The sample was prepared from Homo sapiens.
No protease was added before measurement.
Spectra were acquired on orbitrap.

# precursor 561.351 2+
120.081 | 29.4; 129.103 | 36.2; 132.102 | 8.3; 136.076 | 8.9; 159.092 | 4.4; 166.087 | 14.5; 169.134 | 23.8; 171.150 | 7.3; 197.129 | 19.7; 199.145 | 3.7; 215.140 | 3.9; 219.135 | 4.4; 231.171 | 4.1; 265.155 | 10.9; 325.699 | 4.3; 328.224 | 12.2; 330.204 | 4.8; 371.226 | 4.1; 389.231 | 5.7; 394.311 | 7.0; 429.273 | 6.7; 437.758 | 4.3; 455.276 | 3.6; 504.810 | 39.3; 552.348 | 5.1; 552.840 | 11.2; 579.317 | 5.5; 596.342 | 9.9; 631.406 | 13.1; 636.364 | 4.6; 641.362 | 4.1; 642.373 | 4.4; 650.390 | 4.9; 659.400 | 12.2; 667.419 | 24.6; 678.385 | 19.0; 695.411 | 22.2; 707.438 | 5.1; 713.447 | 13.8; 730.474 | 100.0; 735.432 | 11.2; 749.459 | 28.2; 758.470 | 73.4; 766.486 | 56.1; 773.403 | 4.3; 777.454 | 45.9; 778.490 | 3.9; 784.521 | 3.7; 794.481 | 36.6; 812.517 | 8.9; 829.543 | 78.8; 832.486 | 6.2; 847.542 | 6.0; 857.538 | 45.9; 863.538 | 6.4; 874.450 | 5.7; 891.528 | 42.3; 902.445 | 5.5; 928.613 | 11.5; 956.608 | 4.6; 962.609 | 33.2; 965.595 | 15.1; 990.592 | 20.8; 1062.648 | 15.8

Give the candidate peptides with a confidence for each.
RPRWVVPVL (prob. 0.99)

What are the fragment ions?
766.486 (a6) | 777.454 (b6-NH3) | 891.528 (b7) | 794.481 (b6) | 667.419 (a5) | 695.411 (b5) | 678.385 (b5-NH3) | 965.595 (y8) | 328.224 (y3) | 552.840 (precursor-NH3(2+)) | 735.432 (int PRWVVP) | 596.342 (b4) | 132.102 (y1) | 863.538 (a7) | 389.231 (b6-NH3(2+)) | 579.317 (b4-NH3) | 552.348 (precursor-H2O(2+)) | 159.092 (immonium W) | 437.758 (b7-NH3(2+)) | 231.171 (y2)

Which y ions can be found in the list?
y1, y2, y3 and y8.

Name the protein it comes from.
Ubiquitin carboxyl-terminal hydrolase 9X (USP9X, Q93008), residues 81 to 89 (shared; other genes: 1).

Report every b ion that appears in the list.
b4, b5, b6 and b7.